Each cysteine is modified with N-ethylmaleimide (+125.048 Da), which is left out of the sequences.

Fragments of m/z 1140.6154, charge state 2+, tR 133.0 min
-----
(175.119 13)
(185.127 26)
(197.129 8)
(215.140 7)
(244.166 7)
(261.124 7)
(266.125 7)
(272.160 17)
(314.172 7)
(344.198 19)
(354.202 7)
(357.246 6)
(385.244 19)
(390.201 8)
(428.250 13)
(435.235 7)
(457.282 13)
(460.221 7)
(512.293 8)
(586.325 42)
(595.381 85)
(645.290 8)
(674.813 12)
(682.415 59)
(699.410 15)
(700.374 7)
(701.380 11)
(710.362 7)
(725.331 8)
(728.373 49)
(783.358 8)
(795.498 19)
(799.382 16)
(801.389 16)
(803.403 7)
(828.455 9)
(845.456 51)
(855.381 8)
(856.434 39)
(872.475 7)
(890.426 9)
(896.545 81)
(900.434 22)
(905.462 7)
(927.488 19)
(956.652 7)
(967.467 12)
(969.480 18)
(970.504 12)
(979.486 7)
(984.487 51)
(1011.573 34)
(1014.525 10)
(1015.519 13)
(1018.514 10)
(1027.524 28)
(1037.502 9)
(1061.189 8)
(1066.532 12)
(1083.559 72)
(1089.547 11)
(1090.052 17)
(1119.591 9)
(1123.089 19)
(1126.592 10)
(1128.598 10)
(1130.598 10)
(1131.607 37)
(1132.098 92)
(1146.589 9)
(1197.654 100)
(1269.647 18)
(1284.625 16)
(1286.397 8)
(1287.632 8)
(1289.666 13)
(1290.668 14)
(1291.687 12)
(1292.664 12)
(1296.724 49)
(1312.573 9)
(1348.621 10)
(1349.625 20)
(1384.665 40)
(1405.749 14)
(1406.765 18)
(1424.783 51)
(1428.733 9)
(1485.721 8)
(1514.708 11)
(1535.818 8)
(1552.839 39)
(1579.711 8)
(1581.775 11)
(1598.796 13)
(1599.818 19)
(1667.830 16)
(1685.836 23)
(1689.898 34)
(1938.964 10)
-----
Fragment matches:
185.127	y_1 +R[Label:13C(6)15N(4)]
272.160	y_2 +S
385.244	y_3 +L
595.381	y_5 +PI
682.415	y_6 +S
795.498	y_7 +L
896.545	y_8 +T
1011.573	y_9 +D
1197.654	y_10 +W
1296.724	y_11 +V
1424.783	y_12 +Q
1552.839	y_13 +Q
1689.898	y_14 +H
845.456	y_14 2+
970.504	y_16 2+ +SY
1027.524	y_17 2+ +N
428.250	b_4
728.373	b_6 +YH
856.434	b_7 +Q
984.487	b_8 +Q
1083.559	b_9 +V
1269.647	b_10 +W
1384.665	b_11 +D
1485.721	b_12 +T
1598.796	b_13 +L
1685.836	b_14 +S
1406.765	y_12-H2O
1535.818	y_13-NH3
1018.514	y_17-H2O 2+
710.362	b_6-H2O
967.467	b_8-NH3
1066.532	b_9-NH3
1581.775	b_13-NH3
1667.830	b_14-H2O
1131.607	prec-H2O 2+
1132.098	prec-NH3 2+
197.129	int(TL-H2O)
215.140	int(TL)
266.125	int(HQ)
Peptide: LLNSYHQQVWDTLSPILSR[Label:13C(6)15N(4)]
ID confidence: 90%
Competing matches: none
Modified residues: a heavy SILAC label on R19; Calculated mass: 2279.1938 Da; Mass error: +9.8 ppm; Matched intensity: 65%; Bonds covered: 16 of 18; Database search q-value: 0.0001; Protein match: Xaa-Pro aminopeptidase ApepP (ApepP, Q9VJG0); Location: 578-596; Measured neutral mass: 2279.216 Da; Order not fixed by the main ion series: P15-I16

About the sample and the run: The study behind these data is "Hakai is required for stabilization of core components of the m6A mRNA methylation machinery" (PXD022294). The sample material stems from Drosophila melanogaster. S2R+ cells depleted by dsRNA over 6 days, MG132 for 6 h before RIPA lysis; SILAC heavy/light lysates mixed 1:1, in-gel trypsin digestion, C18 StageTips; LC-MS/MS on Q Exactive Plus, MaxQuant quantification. Conditions of this sample: strain: S2R+; material: cells; silac mix: Hakai knockdown (heavy) vs lacZ control knockdown (light), forward. Enzymatic digestion was performed using trypsin. Acquisition details: instrument Q Exactive Plus, fragmentation HCD.